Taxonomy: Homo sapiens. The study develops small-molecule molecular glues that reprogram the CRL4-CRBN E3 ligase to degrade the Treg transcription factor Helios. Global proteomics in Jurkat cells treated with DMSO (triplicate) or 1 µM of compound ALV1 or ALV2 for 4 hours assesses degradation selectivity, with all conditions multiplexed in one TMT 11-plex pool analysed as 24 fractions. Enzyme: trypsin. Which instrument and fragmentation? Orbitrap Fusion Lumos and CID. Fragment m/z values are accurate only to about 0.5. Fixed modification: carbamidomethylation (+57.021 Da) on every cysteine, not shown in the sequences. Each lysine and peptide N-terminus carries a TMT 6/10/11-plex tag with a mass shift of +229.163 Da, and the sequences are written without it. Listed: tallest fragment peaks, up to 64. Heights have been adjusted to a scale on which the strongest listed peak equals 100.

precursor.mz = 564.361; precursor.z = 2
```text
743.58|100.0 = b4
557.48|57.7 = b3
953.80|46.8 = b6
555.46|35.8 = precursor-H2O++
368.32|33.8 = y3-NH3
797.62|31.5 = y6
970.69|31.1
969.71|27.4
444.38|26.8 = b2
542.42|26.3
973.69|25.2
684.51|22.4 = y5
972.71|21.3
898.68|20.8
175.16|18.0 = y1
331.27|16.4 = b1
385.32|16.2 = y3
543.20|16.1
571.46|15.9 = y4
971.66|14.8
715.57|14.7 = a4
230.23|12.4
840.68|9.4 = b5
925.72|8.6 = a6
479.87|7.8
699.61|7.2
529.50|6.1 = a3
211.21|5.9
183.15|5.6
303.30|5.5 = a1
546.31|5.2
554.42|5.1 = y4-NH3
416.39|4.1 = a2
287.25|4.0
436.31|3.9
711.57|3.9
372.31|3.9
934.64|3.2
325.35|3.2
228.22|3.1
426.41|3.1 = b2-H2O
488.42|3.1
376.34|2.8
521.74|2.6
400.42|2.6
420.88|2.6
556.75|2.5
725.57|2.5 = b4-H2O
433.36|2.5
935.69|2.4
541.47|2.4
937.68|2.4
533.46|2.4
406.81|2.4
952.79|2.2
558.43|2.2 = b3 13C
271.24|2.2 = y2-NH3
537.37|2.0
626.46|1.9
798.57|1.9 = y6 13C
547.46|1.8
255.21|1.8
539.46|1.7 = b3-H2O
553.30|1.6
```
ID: TLLWPLR (secure)
Modifications: only the fixed ones
Elemental formula: C52[13C]4H91N12[15N]O11
Calculated mass: 1126.7066 Da
Explained intensity: 62%
Bond coverage: 6 of 6
Species: Homo sapiens
Precursor neutral mass: 1126.707 Da
Order not fixed by the main ion series: none